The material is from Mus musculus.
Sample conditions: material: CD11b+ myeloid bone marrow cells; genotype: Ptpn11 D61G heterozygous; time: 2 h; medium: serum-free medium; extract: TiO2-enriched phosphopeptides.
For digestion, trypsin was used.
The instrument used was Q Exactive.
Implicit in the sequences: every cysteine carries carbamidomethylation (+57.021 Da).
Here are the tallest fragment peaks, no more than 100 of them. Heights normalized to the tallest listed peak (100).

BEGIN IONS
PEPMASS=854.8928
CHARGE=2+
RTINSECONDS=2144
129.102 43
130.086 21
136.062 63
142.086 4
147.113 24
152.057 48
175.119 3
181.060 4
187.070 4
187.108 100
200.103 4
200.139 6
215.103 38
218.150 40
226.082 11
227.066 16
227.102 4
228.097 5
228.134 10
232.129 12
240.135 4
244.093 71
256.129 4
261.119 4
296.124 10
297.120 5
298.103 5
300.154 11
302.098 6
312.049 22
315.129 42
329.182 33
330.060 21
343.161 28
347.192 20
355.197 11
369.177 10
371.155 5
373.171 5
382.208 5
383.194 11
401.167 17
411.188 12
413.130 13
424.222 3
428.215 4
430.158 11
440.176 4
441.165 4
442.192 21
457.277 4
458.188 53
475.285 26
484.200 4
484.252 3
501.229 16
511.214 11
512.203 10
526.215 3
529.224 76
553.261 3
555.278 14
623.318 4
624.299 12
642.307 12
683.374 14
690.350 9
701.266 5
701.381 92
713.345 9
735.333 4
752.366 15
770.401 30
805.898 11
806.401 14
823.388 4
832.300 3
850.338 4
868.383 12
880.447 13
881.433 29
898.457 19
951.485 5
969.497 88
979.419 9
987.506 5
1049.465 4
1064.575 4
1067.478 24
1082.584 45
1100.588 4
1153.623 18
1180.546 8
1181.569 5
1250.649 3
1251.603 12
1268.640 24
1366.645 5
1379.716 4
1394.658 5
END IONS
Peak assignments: 147.113 = y1; 218.150 = y2; 347.192 = y3; 475.285 = y4; 701.381 = y6; 868.383 = y7; 1067.478 = y9; 1251.603 = y11; 215.103 = b2; 343.161 = b3; 458.188 = b4; 529.224 = b5; 642.307 = b6; 713.345 = b7; 129.102 = y1-18; 130.086 = y1-17; 200.139 = y2-18; 329.182 = y3-18; 457.277 = y4-18; 683.374 = y6-18; 770.401 = y7-98; 898.457 = y8-98; 979.419 = y8-17; 969.497 = y9-98; 1049.465 = y9-18; 1082.584 = y10-98; 1153.623 = y11-98; 1268.640 = y12-98; 440.176 = b4-18; 441.165 = b4-17; 511.214 = b5-18; 512.203 = b5-17; 624.299 = b6-18; 823.388 = b8-18; 187.108 = a2; 501.229 = a5; 805.898 = parent-98(2+); 187.070 = internal-DA; 200.103 = internal-AQ; 227.102 = internal-PE; 228.134 = internal-VQ; 244.093 = internal-QD; 300.154 = internal-DAI; 315.129 = internal-QDA; 355.197 = internal-PEK; 428.215 = internal-QDAI; 555.278 = internal-PEKEA; 806.401 = parent-98(2+) iso1
Peptide call: DVQDAIAQS(+79.97)PEKEAK
How sure: 99%
Chemical formula: C68H114N19O30P | Theoretical neutral mass: 1707.7717 Da | Mass error: -0.4 ppm | Share of listed intensity explained: 70% | Cleavages seen: 12 of 14 | Taxon: Mus musculus | Observed mass: 1707.771 Da